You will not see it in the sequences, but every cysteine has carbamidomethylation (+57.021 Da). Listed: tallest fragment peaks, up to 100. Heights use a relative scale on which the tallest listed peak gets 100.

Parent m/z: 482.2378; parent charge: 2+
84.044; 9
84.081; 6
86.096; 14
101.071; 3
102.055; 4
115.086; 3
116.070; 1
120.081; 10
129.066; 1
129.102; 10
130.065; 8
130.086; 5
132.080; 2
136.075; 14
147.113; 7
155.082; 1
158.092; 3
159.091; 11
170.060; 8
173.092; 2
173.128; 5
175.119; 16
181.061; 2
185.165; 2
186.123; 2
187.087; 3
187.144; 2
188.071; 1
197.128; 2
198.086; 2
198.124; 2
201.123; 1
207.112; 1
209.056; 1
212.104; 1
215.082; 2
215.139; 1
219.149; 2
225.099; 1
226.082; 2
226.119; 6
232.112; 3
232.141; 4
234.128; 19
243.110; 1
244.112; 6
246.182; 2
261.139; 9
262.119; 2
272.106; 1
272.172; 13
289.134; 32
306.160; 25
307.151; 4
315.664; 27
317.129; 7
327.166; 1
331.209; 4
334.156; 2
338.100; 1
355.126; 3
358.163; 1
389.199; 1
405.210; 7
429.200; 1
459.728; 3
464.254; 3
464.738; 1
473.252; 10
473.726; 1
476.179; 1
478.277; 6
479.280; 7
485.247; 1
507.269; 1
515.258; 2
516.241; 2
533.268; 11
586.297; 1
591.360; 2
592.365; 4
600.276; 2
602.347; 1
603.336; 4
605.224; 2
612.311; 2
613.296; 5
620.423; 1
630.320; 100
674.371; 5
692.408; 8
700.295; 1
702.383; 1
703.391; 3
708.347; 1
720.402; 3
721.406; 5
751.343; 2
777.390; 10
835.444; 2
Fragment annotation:
- y1 +R, 175.119
- y3 +TE, 405.210
- y4 +Q, 533.268
- y5 +P, 630.320
- y5++, 315.664
- y6 +F, 777.390
- y6++, 389.199
- b2 +WF, 334.156
- y1-NH3, 158.092
- y4-H2O, 515.258
- y4-NH3, 516.241
- y5-H2O, 612.311
- y5-NH3, 613.296
- y5-NH3++, 307.151
- a2, 306.160
- precursor-NH3++, 473.726
- int PQ-CO, 198.124
- int PQ, 226.119
- int PQT, 327.166
- Imm-E-H2O, 84.044
- Imm-Q, 101.071
- Imm-E, 102.055
- Imm-F, 120.081
- Imm-W, 159.091
Leading candidate: WFPQTER
Estimated confidence: confident
Mods: none
Chemical formula: C45H62N12O12
Share of listed intensity explained: 46%
Bonds covered: 5 of 6
Looks chimeric with: QNELFVGR (2+, m/z 481.76): y2 232.141, b2 243.110, y3 331.209, y4 478.277, y5 591.360, y6 720.402

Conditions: Sample organism: Lathyrus oleraceus. Sample details: material: chloroplast membrane fraction; extract: sucrose gradient membrane fraction, in-gel tryptic digest. The protease here was trypsin. Spectra were acquired on Orbitrap Eclipse.